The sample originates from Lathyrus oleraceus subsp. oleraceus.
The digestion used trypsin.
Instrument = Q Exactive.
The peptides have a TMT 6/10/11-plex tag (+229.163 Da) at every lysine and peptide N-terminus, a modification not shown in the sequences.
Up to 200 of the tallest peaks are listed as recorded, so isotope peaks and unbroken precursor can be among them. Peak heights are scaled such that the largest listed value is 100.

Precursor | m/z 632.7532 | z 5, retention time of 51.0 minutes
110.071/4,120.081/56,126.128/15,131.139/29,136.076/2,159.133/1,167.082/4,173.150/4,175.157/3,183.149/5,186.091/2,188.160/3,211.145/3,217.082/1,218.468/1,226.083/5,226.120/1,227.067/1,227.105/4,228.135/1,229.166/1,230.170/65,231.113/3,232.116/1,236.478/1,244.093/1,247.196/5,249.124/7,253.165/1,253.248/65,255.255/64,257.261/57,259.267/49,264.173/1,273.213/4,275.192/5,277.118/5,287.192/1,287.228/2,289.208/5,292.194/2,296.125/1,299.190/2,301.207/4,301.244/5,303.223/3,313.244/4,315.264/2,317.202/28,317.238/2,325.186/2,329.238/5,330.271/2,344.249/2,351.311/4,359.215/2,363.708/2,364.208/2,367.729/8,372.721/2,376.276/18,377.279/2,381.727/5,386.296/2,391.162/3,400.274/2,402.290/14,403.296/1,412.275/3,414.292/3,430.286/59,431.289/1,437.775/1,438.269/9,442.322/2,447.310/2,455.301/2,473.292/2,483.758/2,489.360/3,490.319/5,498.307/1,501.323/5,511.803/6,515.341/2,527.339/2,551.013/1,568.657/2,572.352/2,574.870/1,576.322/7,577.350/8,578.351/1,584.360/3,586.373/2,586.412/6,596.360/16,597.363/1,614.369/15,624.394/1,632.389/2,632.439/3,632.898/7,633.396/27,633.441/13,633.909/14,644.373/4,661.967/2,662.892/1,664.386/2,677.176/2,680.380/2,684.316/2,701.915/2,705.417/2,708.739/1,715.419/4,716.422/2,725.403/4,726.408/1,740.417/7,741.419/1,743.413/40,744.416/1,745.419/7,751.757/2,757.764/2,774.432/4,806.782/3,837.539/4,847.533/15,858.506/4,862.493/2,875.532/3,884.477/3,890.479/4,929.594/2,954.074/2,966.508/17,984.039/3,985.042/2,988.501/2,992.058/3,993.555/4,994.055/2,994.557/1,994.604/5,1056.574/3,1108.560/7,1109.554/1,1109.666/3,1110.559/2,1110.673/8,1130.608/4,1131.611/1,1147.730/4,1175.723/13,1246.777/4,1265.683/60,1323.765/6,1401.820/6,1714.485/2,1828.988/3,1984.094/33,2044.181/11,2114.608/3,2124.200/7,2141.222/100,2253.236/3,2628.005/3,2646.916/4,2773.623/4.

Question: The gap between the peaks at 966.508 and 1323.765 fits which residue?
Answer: The gap amounts to 357.257; the matching residue is lysine (K) with a TMT 6/10/11-plex tag at residue mass 357.258.

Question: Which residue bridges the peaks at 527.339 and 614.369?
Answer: A residue mass of 87.032, that of serine (S), matches the observed gap of 87.030.

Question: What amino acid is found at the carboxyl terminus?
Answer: Residue: lysine (K).

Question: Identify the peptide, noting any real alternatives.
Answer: SLPSEFEPINLRSHKPEYSNK (confidence 99%)

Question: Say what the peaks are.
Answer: immonium H 110.071, immonium F 120.081, reporter ion 126.128, reporter ion 131.139, immonium Y 136.076, tag ion 230.170, a1+ 289.208, b1+ 317.202, int. PIN 325.186, y1+ 376.276, y1+ iso1 377.279, a2+ 402.290, a2+ iso1 403.296, b2-H2O+ 412.275, b2+ 430.286, b2+ iso1 431.289, int. PINL 438.269, y2-NH3+ 473.292, y6++ 483.758, y2+ 490.319, b3+ 527.339, y10+++ 568.657, y3+ 577.350, y3+ iso1 578.351, int. KPE 584.360, a4+ 586.373, b4-H2O+ 596.360, b4-H2O+ iso1 597.363, b4+ 614.369, y12+++ 644.373, a5+ 715.419, a5+ iso1 716.422, b5-H2O+ 725.403, b5-H2O+ iso1 726.408, y4+ 740.417, y4+ iso1 741.419, b5+ 743.413, b5+ iso1 744.416, y9++ 774.432, a6+ 862.493, b6+ 890.479, y6+ 966.508, y7+ 1323.765, y13+ 2044.181, y14-NH3+ 2124.200, y14+ 2141.222, y15-NH3+ 2253.236

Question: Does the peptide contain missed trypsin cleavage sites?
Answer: 1 missed, following R12.